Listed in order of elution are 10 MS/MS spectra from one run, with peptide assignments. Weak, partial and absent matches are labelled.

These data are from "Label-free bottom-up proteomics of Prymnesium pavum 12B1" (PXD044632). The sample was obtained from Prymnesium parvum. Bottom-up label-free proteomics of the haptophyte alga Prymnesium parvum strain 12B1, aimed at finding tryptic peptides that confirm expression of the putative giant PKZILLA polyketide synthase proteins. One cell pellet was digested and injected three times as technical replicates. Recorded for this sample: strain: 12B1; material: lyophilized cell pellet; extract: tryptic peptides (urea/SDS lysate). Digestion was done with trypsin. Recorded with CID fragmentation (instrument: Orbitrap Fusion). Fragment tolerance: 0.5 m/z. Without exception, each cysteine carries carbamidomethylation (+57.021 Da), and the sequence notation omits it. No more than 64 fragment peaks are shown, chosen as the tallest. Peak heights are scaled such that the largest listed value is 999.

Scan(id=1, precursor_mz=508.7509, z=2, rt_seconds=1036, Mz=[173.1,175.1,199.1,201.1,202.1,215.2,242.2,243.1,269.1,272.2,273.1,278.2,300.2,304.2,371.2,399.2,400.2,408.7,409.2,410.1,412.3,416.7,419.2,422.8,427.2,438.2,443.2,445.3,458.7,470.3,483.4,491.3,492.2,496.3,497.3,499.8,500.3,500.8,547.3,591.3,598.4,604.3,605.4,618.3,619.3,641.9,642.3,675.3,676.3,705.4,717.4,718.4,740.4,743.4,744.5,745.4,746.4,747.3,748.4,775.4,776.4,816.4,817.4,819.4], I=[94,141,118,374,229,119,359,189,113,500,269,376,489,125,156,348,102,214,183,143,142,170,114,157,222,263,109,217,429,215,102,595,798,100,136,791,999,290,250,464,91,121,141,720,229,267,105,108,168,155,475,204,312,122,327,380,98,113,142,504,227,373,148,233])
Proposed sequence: not identified

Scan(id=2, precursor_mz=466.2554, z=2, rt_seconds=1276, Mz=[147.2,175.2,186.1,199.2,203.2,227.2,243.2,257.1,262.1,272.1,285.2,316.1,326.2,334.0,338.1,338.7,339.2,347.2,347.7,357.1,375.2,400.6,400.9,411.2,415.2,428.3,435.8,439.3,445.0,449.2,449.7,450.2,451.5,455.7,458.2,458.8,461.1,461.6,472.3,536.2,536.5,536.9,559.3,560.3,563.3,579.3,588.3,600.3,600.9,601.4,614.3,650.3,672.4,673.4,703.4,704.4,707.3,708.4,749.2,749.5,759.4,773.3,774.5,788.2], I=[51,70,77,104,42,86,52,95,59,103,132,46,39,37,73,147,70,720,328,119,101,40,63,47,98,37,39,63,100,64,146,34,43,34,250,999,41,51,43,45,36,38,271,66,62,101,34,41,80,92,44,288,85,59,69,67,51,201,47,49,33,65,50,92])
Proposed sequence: no peptide assigned

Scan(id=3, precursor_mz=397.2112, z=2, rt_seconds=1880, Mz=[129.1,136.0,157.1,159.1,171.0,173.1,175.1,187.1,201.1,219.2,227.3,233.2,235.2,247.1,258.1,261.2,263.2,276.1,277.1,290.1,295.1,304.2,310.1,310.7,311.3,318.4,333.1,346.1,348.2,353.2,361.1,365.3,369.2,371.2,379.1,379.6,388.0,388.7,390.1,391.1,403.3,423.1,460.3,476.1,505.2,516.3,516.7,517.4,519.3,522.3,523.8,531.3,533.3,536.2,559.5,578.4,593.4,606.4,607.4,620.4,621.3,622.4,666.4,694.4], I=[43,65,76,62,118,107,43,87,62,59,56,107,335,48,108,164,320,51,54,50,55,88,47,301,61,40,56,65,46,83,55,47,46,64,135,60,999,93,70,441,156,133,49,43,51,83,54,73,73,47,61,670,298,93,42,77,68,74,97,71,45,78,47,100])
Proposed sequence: no peptide assigned

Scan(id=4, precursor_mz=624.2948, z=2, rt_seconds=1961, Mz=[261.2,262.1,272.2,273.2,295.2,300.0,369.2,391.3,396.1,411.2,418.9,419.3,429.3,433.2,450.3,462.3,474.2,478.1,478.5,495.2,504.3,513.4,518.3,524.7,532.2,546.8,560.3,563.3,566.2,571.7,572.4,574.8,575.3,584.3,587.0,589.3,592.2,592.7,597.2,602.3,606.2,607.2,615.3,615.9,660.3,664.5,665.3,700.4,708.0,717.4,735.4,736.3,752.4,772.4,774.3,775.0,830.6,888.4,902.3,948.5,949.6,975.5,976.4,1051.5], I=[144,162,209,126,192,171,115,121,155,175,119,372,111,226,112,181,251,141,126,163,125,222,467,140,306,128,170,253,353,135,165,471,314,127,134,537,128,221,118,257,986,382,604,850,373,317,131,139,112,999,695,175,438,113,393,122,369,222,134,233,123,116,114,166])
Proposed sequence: none found

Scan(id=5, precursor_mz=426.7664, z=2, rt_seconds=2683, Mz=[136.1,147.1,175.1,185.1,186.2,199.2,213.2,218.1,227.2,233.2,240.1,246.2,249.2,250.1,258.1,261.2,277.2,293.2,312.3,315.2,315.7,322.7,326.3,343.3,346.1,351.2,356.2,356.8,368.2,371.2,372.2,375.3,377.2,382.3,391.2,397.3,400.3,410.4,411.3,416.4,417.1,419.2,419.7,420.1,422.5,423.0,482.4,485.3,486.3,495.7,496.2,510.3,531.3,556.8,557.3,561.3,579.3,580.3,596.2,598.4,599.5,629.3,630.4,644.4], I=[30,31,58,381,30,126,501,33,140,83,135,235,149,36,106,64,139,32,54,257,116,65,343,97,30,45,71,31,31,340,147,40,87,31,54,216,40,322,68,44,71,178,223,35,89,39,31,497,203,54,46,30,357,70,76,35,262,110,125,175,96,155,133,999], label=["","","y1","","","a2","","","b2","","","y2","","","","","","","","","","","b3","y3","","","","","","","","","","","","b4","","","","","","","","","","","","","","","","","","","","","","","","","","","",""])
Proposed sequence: (ac)-ALVALPAR (about even)

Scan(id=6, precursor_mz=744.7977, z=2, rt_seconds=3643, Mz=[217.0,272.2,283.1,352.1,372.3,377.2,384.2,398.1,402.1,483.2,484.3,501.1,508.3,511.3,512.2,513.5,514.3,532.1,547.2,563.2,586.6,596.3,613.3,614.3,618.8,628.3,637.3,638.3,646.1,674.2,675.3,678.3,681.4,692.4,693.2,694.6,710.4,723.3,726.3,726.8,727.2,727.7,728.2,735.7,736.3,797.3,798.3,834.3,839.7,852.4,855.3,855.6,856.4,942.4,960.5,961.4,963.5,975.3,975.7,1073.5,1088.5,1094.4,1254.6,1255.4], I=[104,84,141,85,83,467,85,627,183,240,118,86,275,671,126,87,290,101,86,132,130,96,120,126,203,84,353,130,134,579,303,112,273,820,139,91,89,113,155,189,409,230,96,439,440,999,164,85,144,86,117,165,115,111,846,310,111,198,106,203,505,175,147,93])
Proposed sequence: no peptide assigned

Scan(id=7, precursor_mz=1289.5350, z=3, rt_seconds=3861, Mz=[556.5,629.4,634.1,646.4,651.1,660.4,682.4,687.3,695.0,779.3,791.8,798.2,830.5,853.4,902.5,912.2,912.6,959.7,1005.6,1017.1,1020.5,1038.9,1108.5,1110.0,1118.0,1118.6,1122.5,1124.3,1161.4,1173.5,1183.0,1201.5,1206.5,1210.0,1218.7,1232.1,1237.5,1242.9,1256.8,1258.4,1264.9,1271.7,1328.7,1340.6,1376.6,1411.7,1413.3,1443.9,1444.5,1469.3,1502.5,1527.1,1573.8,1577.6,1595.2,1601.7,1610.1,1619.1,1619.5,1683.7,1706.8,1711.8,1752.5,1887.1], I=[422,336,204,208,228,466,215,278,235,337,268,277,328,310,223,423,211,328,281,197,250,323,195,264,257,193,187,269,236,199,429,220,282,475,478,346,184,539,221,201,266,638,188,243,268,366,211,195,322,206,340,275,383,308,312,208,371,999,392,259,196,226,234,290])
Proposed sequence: no peptide assigned

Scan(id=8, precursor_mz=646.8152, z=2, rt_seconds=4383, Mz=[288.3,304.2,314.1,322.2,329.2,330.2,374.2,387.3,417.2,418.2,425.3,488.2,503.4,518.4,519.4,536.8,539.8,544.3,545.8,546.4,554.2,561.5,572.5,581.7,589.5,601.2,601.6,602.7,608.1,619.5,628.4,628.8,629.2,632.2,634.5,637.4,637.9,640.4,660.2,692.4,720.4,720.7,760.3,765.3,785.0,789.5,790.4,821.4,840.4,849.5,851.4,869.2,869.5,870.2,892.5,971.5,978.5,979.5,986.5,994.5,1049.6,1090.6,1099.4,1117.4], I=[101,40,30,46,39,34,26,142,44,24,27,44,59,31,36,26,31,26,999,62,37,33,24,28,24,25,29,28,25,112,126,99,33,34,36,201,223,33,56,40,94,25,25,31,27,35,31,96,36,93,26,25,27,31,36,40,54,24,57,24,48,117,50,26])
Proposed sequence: not identified

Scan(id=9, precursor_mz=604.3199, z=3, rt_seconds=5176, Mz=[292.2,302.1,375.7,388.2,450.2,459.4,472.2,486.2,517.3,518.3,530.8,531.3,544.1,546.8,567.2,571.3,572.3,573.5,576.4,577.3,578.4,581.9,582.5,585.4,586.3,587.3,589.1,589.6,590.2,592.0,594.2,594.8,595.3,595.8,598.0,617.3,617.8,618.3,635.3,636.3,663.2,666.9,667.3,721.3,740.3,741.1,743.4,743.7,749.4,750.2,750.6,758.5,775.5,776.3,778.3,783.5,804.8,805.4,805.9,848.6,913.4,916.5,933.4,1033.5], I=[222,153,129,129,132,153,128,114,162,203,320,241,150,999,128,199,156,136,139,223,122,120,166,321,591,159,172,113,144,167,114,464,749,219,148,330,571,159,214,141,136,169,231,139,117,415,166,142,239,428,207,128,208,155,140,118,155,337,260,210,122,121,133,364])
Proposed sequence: unknown

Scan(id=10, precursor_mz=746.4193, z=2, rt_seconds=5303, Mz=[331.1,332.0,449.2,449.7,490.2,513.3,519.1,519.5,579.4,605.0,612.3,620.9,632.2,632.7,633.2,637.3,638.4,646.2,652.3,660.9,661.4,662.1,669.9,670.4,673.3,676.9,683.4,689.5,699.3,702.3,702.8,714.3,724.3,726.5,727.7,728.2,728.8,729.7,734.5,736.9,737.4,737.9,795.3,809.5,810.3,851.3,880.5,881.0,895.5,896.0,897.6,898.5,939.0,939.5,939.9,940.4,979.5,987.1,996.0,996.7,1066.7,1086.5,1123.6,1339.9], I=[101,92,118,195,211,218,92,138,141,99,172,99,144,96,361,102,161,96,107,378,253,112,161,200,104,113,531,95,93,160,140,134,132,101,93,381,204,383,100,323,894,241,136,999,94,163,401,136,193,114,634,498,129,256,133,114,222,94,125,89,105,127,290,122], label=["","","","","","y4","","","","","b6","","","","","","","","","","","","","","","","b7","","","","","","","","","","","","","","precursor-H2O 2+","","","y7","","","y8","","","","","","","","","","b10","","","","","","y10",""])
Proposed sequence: LAALGWAPAQPLQR (highly likely)
Error: -7.9 ppm; Matched intensity: 28%; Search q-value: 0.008; Source protein: Uncharacterized protein (AB1Y20_023071, A0AB34JFM3); Order not fixed by the main ion series: L1-L4, G5-W6, P8-Q10, P11-R14